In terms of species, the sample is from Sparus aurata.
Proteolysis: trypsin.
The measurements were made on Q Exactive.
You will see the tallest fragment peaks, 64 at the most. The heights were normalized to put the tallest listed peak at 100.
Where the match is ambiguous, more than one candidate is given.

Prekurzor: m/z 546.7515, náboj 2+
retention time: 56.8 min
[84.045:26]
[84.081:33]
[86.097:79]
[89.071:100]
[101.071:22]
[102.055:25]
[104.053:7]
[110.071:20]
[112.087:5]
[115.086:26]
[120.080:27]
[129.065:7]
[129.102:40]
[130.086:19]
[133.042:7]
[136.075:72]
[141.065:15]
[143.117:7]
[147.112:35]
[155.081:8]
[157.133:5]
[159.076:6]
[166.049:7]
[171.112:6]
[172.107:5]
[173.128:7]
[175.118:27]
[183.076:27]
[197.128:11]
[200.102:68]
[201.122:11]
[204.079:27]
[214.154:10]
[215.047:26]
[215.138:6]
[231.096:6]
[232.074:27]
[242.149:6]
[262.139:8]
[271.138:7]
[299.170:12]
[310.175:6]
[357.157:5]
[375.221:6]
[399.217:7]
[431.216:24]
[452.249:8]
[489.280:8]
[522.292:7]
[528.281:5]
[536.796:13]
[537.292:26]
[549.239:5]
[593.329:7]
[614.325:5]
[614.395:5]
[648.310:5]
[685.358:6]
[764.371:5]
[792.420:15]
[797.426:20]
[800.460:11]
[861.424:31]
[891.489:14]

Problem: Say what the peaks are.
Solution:
  147.112 y1+ +K
  489.280 y4+ +WGV
  764.371 y6+ +M[Oxidation]Q
  861.424 y7+ +P
  431.216 y7++
  232.074 b2+ +AC[Carbamidomethyl]
  129.102 y1-H2O+
  130.086 y1-NH3+
  797.426 y7-CH4SO+
  399.217 y7-CH4SO++
  204.079 a2+
  84.045 Q-NH3 immonium
  84.081 K-NH3 immonium
  101.071 Q immonium
  104.053 M immonium
  133.042 C(cam) immonium

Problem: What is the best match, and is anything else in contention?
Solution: AC[Carbamidomethyl]PM[Oxidation]QWGVK
Estimated probability: 0.99
Looks chimeric with: AQVAQAFLDK [z=2] - b2+ 200.102, y2+ 262.139, b3+ 299.170, y3+ 375.221, y4+ 522.292, y5+ 593.329, y7+ 792.420, y8+ 891.489